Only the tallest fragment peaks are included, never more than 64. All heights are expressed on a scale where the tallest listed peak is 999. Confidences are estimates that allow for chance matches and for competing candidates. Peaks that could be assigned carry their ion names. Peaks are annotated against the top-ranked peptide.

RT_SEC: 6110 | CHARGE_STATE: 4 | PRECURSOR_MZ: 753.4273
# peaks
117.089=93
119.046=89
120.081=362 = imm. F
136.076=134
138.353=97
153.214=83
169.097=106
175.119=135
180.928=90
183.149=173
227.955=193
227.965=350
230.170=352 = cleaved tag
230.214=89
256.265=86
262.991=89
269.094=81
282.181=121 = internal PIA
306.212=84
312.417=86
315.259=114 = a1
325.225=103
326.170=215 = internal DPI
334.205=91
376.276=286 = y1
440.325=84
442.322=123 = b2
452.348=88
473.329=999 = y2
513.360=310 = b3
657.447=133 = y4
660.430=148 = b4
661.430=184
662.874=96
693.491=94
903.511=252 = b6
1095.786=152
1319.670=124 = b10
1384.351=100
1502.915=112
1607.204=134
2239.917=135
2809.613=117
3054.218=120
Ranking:
- [+229.1629]-IVAFQDAETDPIDFPIAPALAIPK[+229.1629] - 0.90
Modifications: a TMT 6/10/11-plex tag on the N-terminus and a TMT 6/10/11-plex tag on K24
Monoisotopic mass: 3009.6833 Da
Mass error: -1.0 ppm
Explained intensity: 49%
Cleavages seen: 8 of 23
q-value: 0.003
Organism: Drosophila melanogaster
Precursor neutral mass: 3009.680 Da

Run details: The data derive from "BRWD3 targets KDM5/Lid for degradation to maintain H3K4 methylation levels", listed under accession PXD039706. Sample: Drosophila melanogaster. Sample details: material: embryos; time: 18-24 h after egg laying; extract: anti-HA immunoprecipitation; mixed conditions: BRWD3-HA IP and Oregon-R control IP, 3 replicates each. The peptides result from digestion with trypsin. MS/MS on Orbitrap Fusion, fragmentation by HCD.